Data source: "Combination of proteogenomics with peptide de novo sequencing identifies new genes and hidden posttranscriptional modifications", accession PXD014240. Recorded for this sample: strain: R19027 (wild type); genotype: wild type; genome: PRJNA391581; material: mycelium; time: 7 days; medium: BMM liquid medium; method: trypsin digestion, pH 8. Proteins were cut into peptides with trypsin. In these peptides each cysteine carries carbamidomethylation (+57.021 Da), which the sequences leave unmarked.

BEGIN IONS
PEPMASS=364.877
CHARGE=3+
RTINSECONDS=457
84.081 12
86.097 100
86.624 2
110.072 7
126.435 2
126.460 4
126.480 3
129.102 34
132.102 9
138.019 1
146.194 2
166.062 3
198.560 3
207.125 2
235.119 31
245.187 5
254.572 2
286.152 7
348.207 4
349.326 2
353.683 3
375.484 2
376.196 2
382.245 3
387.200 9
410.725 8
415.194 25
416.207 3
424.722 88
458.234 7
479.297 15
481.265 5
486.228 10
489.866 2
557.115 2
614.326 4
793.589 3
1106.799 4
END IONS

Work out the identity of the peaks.
86.097 imm L/I | 424.722 b7²⁺ | 235.119 int(PH) | 415.194 b3 | 479.297 y4 | 84.081 imm K-NH3 | 486.228 b4 | 387.200 a3 | 132.102 y1 | 458.234 a4 | 110.072 imm H | 286.152 b2 | 245.187 y2 | 481.265 b8²⁺ | 614.326 b5 | 348.207 int(PHI) | 416.207 b7-NH3²⁺ | 382.245 y3 | 207.125 int(PH-CO)

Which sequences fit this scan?
REEAKPHIL (99%)

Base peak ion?
m/z 86.097 corresponds to imm L/I, i.e. the immonium ion of leucine or isoleucine.

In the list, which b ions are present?
b2, b3, b4, b5, b7 and b8.

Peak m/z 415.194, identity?
Peak at m/z 415.194, assigned b3: the first 3 residues (REE), charge 1+.

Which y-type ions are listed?
y1, y2, y3 and y4.